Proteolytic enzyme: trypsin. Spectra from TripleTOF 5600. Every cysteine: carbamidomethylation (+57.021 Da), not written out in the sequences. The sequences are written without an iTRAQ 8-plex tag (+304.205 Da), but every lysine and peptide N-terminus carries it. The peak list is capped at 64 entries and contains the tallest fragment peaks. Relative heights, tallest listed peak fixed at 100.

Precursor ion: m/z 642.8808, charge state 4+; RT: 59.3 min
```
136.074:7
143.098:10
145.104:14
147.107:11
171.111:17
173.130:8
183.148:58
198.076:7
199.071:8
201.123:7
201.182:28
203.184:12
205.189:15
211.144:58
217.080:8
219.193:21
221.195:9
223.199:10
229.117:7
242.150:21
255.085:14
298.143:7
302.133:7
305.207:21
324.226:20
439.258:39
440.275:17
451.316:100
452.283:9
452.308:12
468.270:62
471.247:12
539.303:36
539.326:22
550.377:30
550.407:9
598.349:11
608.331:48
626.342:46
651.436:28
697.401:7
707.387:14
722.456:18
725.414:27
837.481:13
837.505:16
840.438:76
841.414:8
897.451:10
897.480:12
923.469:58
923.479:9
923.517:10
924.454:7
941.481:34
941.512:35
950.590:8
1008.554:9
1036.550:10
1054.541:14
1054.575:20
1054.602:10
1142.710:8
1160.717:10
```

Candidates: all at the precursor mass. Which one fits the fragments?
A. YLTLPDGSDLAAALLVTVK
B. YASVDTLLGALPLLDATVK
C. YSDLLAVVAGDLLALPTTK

B = YASVDTLLGALPLLDATVK.

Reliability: very high
What each peak is:
451.316	y1
840.438	b5
468.270	b1
183.148	int LP-CO
211.144	int LP
608.331	b3-H2O
626.342	b3
539.303	b2
941.481	b6
550.377	y2
651.436	y3
725.414	b4
242.150	int LGA
324.226	int LPL
1054.575	b7
440.275	a1
171.111	int LG
837.505	y5
598.349	a3
1160.717	y8
1036.550	b7-H2O
923.479	b6-H2O
173.130	int TV-CO
950.590	y6
199.071	int DT-H2O
217.080	int DT
1142.710	y8-H2O
302.133	int SVD
229.117	int LD
201.123	int TV
136.074	immonium Y